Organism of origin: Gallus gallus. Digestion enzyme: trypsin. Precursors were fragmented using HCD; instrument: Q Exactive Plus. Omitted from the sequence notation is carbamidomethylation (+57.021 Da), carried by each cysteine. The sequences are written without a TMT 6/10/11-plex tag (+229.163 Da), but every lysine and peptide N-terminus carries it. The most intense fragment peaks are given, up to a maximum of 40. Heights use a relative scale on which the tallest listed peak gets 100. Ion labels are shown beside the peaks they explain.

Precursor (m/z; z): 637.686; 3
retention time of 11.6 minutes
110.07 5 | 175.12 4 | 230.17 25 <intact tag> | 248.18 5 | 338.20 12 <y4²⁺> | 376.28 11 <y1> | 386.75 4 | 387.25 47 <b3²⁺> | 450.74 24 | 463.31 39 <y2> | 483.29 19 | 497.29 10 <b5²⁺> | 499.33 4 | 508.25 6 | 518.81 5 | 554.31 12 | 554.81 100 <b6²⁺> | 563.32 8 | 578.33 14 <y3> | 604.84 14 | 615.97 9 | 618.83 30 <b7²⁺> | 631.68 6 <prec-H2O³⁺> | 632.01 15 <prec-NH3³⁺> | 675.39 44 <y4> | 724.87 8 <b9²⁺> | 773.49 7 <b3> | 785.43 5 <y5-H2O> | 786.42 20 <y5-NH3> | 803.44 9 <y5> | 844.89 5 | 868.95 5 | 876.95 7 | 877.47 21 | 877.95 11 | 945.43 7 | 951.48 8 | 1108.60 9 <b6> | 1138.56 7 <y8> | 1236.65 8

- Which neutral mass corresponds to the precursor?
  Neutral mass: 1910.036 Da; formula: (m/z − 1.00728) × 3.

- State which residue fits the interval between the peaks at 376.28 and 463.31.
  Spacing 87.03 -> serine (S), residue mass 87.03.

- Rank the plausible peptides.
  KADGYN[Deamidated]QPDSK
Chance of being right: 99%

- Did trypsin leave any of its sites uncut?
  1, C-terminal to K1.

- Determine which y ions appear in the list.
  y1, y2, y3, y4, y5 and y8.